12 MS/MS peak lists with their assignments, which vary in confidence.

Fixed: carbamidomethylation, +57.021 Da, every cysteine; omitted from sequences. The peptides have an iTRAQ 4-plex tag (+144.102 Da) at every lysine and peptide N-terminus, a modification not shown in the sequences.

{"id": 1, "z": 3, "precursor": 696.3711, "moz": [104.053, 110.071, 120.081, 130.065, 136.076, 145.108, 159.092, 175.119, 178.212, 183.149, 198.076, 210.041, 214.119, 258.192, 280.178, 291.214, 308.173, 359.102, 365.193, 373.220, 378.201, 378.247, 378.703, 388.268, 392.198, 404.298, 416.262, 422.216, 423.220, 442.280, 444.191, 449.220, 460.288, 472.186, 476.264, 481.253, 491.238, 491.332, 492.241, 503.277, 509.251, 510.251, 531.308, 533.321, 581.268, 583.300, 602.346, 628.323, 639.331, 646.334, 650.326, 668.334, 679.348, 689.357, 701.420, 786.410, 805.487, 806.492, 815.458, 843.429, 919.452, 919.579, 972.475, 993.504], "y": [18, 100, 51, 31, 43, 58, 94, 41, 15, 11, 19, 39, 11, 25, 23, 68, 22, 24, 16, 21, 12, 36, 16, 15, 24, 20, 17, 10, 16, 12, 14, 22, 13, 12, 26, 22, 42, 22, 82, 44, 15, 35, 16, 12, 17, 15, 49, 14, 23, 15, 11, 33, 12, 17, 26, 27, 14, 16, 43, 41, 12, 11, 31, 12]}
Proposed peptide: VMQVVNWLEGPGSEQLR at M+1
Certainty: almost certain
Interpreted peaks:
immonium M 104.05
whole tag 145.11
immonium W 159.09
y1 175.12
y3 416.26
y8++ 422.22
b3 503.28
b4 602.35
y6 689.36
b5 701.42
y7 786.41
b6 815.46
y8 843.43
y9 972.48

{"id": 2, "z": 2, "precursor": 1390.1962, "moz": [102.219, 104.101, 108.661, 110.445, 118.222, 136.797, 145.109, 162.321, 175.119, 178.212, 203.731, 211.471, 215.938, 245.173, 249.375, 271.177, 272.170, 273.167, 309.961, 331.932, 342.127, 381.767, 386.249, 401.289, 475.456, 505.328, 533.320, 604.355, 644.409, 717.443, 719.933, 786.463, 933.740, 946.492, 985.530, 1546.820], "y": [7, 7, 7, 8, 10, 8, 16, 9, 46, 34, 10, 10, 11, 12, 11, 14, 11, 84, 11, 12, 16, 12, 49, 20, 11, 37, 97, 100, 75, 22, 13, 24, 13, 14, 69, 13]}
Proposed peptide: QLFALSCAAEEQGMLPEDLSGVIR at M+1
Certainty: highly likely
Lower-ranked matches: QLFALSCAAEEQ(deam)GMLPEDLSGVIR, less likely
The extra dalton could be deamidation or an isotope peak.
Interpreted peaks (best match):
whole tag 145.11
y1 175.12
a1 245.17
y2-NH3 271.18
b1 273.17
int. PED 342.13
b2 386.25
a3 505.33
b3 533.32
b4 604.36
y6 644.41
b5 717.44
b6-H2O 786.46
b7-H2O 946.49
y9 985.53

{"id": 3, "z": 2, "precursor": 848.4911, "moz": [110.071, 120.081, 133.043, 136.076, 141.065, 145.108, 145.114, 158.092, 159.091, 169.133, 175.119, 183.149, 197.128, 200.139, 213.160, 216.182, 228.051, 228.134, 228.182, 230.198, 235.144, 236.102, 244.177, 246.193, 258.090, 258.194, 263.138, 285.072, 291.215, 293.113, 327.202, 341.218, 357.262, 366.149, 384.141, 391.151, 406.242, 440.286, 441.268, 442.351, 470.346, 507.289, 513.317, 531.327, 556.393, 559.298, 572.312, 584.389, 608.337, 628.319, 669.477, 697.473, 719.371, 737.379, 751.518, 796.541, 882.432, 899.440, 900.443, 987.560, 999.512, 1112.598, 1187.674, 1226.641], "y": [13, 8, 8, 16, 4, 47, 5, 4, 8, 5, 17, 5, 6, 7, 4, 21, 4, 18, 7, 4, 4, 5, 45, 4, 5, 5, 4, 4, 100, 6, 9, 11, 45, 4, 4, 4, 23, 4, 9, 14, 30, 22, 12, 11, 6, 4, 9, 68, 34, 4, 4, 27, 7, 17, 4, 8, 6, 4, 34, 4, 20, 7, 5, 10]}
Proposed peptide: VLLNLVYETTDK
Certainty: almost certain
Interpreted peaks:
immonium Y 136.08
whole tag 145.11
int. LN-CO 200.14
int. LV 213.16
a1 216.18
int. LN 228.13
int. VY-CO 235.14
b1 244.18
int. VY 263.14
y1 291.22
int. YE 293.11
int. NLV 327.20
int. LLN 341.22
b2 357.26
y2 406.24
int. LNLV 440.29
a3 442.35
b3 470.35
y3 507.29
a4 556.39
b4 584.39
y4 608.34
a5 669.48
b5 697.47
y5-H2O 719.37
y5 737.38
b6 796.54
y6-H2O 882.43
y6 900.44
y7 999.51
y8 1112.60
y9 1226.64

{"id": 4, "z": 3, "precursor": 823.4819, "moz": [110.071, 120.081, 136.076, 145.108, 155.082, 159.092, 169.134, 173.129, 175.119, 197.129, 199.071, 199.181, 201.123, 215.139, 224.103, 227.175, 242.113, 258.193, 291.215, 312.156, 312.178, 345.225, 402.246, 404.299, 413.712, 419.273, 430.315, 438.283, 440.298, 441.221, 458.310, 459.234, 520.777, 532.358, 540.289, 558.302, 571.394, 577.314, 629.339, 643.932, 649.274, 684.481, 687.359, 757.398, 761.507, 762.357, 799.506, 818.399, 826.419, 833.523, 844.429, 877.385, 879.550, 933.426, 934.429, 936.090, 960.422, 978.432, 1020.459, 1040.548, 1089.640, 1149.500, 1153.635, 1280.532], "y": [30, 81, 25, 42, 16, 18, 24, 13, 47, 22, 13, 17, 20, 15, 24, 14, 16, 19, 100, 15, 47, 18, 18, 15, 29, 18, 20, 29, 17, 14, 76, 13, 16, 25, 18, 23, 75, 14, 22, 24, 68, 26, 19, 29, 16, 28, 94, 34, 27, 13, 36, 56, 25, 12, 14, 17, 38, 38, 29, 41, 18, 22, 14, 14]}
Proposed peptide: N(deam)AQVAQSPVLLLGGAASTLLQK
Certainty: highly likely
Interpreted peaks:
whole tag 145.11
y1 291.22
y2-NH3 402.25
y2 419.27
b3-H2O 441.22
b3 459.23
y3 532.36
b4-H2O 540.29
b4 558.30
b5 629.34
b6 757.40
b7-H2O 826.42
y6 833.52
b7 844.43
b9 1040.55
y10 1089.64
b10 1153.64

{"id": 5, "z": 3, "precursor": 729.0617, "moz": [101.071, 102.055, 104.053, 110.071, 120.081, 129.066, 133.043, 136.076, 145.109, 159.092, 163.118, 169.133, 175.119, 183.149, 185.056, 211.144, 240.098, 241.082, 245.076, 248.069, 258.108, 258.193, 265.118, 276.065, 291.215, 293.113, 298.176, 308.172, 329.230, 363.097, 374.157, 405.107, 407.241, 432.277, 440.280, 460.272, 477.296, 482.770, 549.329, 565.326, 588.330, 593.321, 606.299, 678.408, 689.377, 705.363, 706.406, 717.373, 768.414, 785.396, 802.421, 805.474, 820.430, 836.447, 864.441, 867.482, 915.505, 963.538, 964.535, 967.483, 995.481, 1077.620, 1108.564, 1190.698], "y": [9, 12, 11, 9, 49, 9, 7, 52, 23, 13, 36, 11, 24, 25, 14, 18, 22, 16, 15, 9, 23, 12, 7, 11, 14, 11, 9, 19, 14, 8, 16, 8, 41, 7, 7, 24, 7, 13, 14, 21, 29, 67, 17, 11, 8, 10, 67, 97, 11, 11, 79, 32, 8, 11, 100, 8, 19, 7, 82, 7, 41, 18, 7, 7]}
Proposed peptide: LAMQEFMILPVGASS(fo)FK
Certainty: about even
Lower-ranked matches: LAMQEFMILPVGAS(fo)SFK, about even
The fragments leave the site open.
Interpreted peaks (best match):
immonium Q 101.07
immonium E 102.06
immonium M 104.05
immonium F 120.08
whole tag 145.11
b1 258.19
y1 291.22
b2 329.23
a3 432.28
b3 460.27
y8++ 482.77
b4 588.33
a5 689.38
b5 717.37
y6 768.41
a6 836.45
b6 864.44
y7 867.48
y8 964.54
a7 967.48
b7 995.48
y9 1077.62
b8 1108.56
y10 1190.70

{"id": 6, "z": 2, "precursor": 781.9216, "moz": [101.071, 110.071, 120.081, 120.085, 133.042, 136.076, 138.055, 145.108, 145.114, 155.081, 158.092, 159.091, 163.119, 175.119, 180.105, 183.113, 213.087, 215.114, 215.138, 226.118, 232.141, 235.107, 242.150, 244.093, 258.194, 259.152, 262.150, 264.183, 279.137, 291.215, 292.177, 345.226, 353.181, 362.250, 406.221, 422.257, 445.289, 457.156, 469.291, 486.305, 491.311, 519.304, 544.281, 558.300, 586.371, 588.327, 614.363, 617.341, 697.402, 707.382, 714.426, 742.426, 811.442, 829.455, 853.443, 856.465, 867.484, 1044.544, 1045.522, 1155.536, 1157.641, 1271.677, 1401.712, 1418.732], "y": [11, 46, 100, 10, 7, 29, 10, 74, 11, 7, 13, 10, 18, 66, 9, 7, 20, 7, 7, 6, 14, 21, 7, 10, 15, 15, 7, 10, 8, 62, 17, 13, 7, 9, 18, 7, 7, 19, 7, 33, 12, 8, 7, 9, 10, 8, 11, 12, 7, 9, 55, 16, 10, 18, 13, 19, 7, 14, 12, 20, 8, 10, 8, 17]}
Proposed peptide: FNLSQN(deam)QLQIGR
Certainty: almost certain
Interpreted peaks:
immonium Q 101.07
immonium F 120.08
whole tag 145.11
y1-NH3 158.09
y1 175.12
y2-NH3 215.11
y2 232.14
a1 264.18
b1 292.18
y3 345.23
b2 406.22
a3 491.31
b3 519.30
y5 586.37
b4-H2O 588.33
y6-NH3 697.40
y6 714.43
y7 829.46
y9 1044.54
y10 1157.64
y11 1271.68

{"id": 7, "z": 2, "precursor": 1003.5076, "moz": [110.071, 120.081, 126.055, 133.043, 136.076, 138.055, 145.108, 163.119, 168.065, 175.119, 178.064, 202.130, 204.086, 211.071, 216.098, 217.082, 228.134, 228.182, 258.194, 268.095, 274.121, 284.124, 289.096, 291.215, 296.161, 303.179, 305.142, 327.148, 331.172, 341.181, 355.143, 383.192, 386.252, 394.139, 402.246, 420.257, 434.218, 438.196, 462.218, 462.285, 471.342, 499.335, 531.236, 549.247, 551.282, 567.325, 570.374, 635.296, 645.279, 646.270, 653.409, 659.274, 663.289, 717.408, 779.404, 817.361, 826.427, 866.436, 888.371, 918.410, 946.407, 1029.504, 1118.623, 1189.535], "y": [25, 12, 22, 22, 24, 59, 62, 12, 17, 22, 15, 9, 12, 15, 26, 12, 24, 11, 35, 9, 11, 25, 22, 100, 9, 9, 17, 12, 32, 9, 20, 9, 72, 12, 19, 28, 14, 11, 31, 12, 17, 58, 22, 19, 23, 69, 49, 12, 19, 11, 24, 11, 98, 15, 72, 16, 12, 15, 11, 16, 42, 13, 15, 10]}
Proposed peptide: IQLAM(ox)VCYSPDFEK at M+1
Certainty: almost certain
Interpreted peaks:
immonium F 120.08
immonium C(cam) 133.04
immonium Y 136.08
whole tag 145.11
b1 258.19
y1 291.22
b2 386.25
y2-H2O 402.25
y2 420.26
a3 471.34
b3 499.34
y3 567.33
b4 570.37
b5-CH4SO 653.41
b5 717.41
y5 779.40
y6 866.44
y7 1029.50
y8 1189.54

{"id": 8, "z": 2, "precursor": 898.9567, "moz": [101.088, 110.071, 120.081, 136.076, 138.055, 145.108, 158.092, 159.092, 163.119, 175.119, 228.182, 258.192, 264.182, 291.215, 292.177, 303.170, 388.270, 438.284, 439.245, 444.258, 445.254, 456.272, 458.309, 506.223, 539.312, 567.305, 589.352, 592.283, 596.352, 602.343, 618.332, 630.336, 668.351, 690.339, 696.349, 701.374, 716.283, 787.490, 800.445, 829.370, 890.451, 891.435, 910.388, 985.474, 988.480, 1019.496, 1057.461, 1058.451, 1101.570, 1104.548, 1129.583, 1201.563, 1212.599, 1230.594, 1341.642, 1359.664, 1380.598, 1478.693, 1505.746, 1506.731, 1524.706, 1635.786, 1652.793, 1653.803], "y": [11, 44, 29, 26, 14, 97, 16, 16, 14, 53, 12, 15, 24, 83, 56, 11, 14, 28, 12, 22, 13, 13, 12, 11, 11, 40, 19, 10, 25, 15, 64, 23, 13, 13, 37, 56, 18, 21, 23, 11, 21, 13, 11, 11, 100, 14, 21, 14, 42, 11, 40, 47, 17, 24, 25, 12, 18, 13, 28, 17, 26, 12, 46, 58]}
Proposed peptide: FFQELPASDSAFK, carrying a sodium ion in place of a proton (+21.982 Da) at an undetermined site
Certainty: highly likely
Interpreted peaks:
immonium F 120.08
whole tag 145.11
a1 264.18
y1 291.22
b1 292.18
y2 438.28
b2 439.25
a3 539.31
b3 567.31
y4 596.35
a4 668.35
b4 696.35
prec-NH3++ 890.45
y7 891.44
y8 988.48
y9 1101.57
b9 1201.56
y10-H2O 1212.60
y12 1505.75

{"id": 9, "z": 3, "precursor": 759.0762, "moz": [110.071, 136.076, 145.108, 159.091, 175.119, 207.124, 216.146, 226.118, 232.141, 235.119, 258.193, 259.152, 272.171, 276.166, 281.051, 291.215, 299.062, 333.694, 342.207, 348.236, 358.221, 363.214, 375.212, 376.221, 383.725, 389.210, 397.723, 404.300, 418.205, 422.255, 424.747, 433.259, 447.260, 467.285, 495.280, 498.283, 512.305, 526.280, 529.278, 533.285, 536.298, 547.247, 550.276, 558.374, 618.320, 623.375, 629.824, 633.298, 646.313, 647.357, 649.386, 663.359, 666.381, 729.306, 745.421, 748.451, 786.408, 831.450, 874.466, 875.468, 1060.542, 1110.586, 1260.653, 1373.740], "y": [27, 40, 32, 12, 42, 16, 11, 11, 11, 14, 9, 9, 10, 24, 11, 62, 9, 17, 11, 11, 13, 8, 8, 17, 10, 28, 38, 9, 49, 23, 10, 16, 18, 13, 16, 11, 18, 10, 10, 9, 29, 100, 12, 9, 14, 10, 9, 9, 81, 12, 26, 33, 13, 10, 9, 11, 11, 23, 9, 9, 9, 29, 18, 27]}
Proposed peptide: NQYLPAPHVPQVPLQGDTR at M+1
Certainty: almost certain
Interpreted peaks:
immonium H 110.07
immonium Y 136.08
whole tag 145.11
y1 175.12
b1 259.15
y2 276.17
b8++ 533.29
b3 550.28
b4 663.36
y7 786.41
b6 831.45
y10 1110.59

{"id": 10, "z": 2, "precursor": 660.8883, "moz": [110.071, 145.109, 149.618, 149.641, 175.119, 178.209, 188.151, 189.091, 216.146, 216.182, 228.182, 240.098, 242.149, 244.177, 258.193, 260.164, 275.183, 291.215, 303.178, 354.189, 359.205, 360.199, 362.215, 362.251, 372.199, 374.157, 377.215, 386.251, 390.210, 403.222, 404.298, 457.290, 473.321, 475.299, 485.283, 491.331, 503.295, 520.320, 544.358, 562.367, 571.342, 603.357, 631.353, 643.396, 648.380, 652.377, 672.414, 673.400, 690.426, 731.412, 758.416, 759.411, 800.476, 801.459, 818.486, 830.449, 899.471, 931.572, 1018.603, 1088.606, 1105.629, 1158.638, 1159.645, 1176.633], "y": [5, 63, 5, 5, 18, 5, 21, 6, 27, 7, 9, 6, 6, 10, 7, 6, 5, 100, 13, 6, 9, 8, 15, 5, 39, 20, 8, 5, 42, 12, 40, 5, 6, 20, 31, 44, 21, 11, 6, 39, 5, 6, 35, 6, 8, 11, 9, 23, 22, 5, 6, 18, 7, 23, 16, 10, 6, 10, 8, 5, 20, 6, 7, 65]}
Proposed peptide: ASSLQQASLK
Certainty: almost certain
Interpreted peaks:
whole tag 145.11
a1 188.15
b1 216.15
int. LQ 242.15
a2 275.18
y1 291.22
b2 303.18
a3 362.22
b3-H2O 372.20
b3 390.21
y2 404.30
y3-H2O 473.32
a4 475.30
b4-H2O 485.28
y3 491.33
b4 503.30
y4-H2O 544.36
y4 562.37
a5 603.36
b5 631.35
prec-NH3++ 652.38
y5-H2O 672.41
y5-NH3 673.40
y5 690.43
a6 731.41
b6 759.41
y6-H2O 800.48
y6-NH3 801.46
y6 818.49
b7 830.45
b8-H2O 899.47
y7 931.57
y8 1018.60
y9-NH3 1088.61
y9 1105.63

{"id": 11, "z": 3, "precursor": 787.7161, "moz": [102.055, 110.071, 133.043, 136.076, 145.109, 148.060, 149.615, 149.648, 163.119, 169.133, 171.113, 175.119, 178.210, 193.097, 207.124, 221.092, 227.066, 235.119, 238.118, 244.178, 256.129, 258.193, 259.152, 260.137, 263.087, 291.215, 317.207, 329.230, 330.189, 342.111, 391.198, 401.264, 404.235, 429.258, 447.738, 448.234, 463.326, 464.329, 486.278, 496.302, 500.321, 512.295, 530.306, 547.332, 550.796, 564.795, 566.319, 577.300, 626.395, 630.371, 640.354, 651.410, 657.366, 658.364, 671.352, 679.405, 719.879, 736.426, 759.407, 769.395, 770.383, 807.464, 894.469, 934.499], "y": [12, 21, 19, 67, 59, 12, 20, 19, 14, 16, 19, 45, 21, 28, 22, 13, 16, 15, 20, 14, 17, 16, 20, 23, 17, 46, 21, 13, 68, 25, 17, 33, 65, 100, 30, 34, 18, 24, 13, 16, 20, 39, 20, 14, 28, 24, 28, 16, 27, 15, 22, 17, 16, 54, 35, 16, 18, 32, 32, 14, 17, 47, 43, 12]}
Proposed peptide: HTLFHNPHVNPLPTGYEDE
Certainty: more likely than not
Interpreted peaks:
immonium E 102.06
immonium H 110.07
immonium Y 136.08
whole tag 145.11
y1 148.06
y2 263.09
b6++ 447.74
b3 496.30
b8++ 564.80
b10++ 671.35
b11++ 719.88
b6 894.47

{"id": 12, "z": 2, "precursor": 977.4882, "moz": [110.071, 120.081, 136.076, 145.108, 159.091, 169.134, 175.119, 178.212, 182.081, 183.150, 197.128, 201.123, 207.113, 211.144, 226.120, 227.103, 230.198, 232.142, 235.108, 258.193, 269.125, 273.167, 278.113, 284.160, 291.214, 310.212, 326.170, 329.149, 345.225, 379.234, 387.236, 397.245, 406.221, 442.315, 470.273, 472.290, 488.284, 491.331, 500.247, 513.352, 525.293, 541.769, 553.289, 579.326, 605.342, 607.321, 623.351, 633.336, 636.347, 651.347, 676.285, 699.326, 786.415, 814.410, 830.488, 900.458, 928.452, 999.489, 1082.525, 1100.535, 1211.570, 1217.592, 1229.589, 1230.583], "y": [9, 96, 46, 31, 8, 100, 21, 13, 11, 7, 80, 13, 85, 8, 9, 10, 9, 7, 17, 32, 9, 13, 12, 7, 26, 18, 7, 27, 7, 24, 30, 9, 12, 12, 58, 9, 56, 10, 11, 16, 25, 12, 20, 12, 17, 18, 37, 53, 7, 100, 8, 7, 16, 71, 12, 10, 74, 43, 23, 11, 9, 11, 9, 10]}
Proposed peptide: LETYYNATEPVISFY
Certainty: almost certain
Interpreted peaks:
immonium F 120.08
immonium Y 136.08
whole tag 145.11
int. PV-CO 169.13
y1 182.08
int. PV 197.13
int. IS 201.12
int. SF-CO 207.11
int. EP 227.10
a1 230.20
int. SF 235.11
b1 258.19
int. YN 278.11
int. PVI 310.21
int. EPV 326.17
y2 329.15
b2 387.24
int. PVIS 397.25
b3-H2O 470.27
b3 488.28
a4 623.35
b4-H2O 633.34
b4 651.35
a5 786.42
b5 814.41
a6 900.46
b6 928.45
b7 999.49
b8-H2O 1082.53
b8 1100.54
b9-H2O 1211.57
b9 1229.59
b9 13C 1230.58

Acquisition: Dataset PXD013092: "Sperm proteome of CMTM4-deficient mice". The biological source of the sample is Mus musculus. Conditions of this sample: material: sperm; itraq mix: Cmtm4 knockout and wild type. Enzymatic digestion was performed using trypsin. Note that the instrument was Q Exactive.